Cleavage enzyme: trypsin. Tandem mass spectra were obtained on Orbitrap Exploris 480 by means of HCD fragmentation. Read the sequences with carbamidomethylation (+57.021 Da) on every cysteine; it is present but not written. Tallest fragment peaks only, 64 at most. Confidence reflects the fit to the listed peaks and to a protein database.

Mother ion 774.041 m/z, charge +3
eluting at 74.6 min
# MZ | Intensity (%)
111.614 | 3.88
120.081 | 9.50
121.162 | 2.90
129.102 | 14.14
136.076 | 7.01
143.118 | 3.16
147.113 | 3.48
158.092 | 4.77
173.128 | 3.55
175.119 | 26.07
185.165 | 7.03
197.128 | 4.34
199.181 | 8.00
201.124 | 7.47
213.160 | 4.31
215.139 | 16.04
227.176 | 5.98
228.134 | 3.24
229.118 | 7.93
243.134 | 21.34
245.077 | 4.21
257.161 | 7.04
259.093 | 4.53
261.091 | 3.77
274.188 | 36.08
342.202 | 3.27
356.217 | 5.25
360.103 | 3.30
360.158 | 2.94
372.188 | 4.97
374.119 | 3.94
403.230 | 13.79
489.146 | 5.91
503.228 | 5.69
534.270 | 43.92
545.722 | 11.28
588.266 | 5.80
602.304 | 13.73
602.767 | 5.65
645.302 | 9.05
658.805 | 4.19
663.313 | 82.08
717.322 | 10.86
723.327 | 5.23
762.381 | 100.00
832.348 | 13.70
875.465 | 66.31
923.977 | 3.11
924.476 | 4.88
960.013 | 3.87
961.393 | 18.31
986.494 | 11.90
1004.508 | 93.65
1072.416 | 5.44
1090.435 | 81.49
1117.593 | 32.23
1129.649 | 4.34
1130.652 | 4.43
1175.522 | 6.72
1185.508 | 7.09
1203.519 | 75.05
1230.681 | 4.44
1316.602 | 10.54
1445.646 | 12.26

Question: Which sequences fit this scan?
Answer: {"KQDMVDDEELIELVEMEVR": "confident"}

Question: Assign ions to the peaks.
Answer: 120.08 b2-H2O^2+ | 158.09 y1-NH3 | 175.12 y1 | 185.17 int. LV-CO | 199.18 int. LI-CO | 201.12 int. VE-CO | 213.16 int. LV | 215.14 int. EL-CO | 227.18 int. LI | 229.12 int. VE | 243.13 int. EL | 245.08 int. DE | 257.16 b2 | 259.09 int. EE | 261.09 int. EM | 274.19 y2 | 342.20 int. ELV | 356.22 int. ELI | 360.10 int. DDE | 360.16 int. VEM | 372.19 b3 | 374.12 int. DEE | 403.23 y3 | 489.15 int. DDEE | 503.23 b4 | 534.27 y4 | 545.72 b9^2+ | 645.30 y5-H2O | 658.81 b11^2+ | 663.31 y5 | 717.32 b6 | 723.33 b12^2+ | 762.38 y6 | 832.35 b7 | 875.47 y7 | 961.39 b8 | 986.49 y8-H2O | 1004.51 y8 | 1072.42 b9-H2O | 1090.44 b9 | 1117.59 y9 | 1175.52 a10 | 1185.51 b10-H2O | 1203.52 b10 | 1230.68 y10 | 1316.60 b11 | 1445.65 b12

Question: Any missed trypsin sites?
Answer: Cleavage was missed after K1, for a total of 1.

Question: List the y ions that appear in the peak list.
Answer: y1, y2, y3, y4, y5, y6, y7, y8, y9 and y10.

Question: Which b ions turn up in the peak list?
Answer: b2, b3, b4, b6, b7, b8, b9, b10, b11 and b12.

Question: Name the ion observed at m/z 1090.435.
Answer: The peak at m/z 1090.435 is b9: the first 9 residues (KQDMVDDEE), charge 1+.